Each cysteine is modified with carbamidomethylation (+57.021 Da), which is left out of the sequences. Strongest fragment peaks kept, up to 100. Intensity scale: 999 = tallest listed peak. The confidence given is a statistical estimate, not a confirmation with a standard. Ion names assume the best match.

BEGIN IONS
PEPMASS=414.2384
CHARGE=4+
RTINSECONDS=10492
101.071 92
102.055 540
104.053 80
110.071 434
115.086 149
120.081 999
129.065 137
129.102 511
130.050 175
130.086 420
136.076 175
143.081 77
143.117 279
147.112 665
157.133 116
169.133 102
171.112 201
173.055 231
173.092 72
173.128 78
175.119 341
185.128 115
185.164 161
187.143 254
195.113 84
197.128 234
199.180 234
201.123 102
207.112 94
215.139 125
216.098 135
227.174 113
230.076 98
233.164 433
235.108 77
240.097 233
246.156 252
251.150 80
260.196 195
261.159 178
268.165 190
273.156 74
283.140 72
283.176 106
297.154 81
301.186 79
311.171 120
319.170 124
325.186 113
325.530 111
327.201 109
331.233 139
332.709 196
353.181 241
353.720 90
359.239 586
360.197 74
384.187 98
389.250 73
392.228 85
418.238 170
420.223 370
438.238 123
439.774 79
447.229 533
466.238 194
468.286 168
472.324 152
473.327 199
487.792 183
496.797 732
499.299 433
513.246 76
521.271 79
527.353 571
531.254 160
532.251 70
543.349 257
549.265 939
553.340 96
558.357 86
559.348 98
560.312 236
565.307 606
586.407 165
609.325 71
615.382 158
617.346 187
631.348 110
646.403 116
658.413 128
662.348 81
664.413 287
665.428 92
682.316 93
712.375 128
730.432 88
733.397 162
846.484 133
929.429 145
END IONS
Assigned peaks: 102.055 is imm E | 110.071 is imm H | 120.081 is imm F | 129.102 is y_1-H2O+ | 130.086 is y_1-NH3+ | 147.112 is y_1+ | 216.098 is int(GGT) | 260.196 is y_2+ | 268.165 is int(PVA) | 273.156 is b_3+ | 331.233 is y_3+ | 332.709 is y_6++ | 389.250 is y_7++ | 392.228 is a_4+ | 420.223 is b_4+ | 439.774 is y_8++ | 468.286 is y_9++ | 487.792 is y_10-H2O++ | 496.797 is y_10++ | 521.271 is a_5+ | 527.353 is y_5+ | 531.254 is b_5-H2O+ | 549.265 is b_5+ | 553.340 is y_11++ | 662.348 is b_6+ | 664.413 is y_6+
Candidate: KGSFEIGGTIHPVAIK
Posterior probability: 99%
Other contenders: -
Modifications: none; Chemical formula: C76H124N20O21; Monoisotopic mass: 1652.9250 Da; Precursor error: -0.3 ppm; Protein match: Glycerol-3-phosphate acyltransferase 3 (GPAT3, Q53EU6); Residues: 317-332; Taxon: Homo sapiens; Observed mass: 1652.924 Da; Order not shown by the fragments: K1-S3, P12-V13

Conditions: The biological material was derived from Homo sapiens. The sample: material: primary fallopian tube epithelial cells. The sample was digested using trypsin. Fragmentation was done with HCD.